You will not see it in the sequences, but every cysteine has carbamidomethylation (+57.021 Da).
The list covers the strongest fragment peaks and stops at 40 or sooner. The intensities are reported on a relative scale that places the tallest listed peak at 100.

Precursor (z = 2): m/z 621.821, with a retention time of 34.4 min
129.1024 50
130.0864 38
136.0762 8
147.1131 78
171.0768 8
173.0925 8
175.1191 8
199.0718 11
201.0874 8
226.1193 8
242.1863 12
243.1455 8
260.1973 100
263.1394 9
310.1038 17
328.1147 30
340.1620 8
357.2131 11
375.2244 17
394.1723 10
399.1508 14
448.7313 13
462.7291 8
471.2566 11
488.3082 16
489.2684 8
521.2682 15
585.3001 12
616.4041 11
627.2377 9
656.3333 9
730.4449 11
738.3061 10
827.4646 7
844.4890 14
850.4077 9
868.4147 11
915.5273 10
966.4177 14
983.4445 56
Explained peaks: 147.1131 is y1+ +K | 260.1973 is y2+ +I | 375.2244 is y3+ +D | 488.3082 is y4+ +L | 616.4041 is y5+ +K | 730.4449 is y6+ +N | 844.4890 is y7+ +N | 915.5273 is y8+ +A | 199.0718 is b2+ +[-17.0265]-QS | 328.1147 is b3+ +E | 399.1508 is b4+ +A | 627.2377 is b6+ +NN | 868.4147 is b8+ +KL | 983.4445 is b9+ +D | 129.1024 is y1-H2O+ | 130.0864 is y1-NH3+ | 242.1863 is y2-H2O+ | 357.2131 is y3-H2O+ | 827.4646 is y7-NH3+ | 310.1038 is b3-H2O+ | 738.3061 is b7-NH3+ | 850.4077 is b8-H2O+ | 966.4177 is b9-NH3+ | 171.0768 is a2+ | 173.0925 is int EA-CO | 201.0874 is int EA | 243.1455 is int NK | 471.2566 is int NKLD
Peptide call: [-17.0265]-QSEANNKLDIK (0.99)
Bonds covered: 9 of 10
From protein: Nucleotide sugar transporter SLC35D1 (SLC35D1, Q9NTN3)
Taxon: Homo sapiens
Neutral mass: 1241.627 Da

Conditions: Sample: Homo sapiens. Recorded for this sample: clinical group: histologically normal; time: fetal; material: liver; extract: basic reversed-phase peptide fractionation; method: basic reversed-phase fractionation, LTQ Orbitrap Elite; fraction: 07. Proteolytic enzyme: trypsin. Ion dissociation was performed by HCD.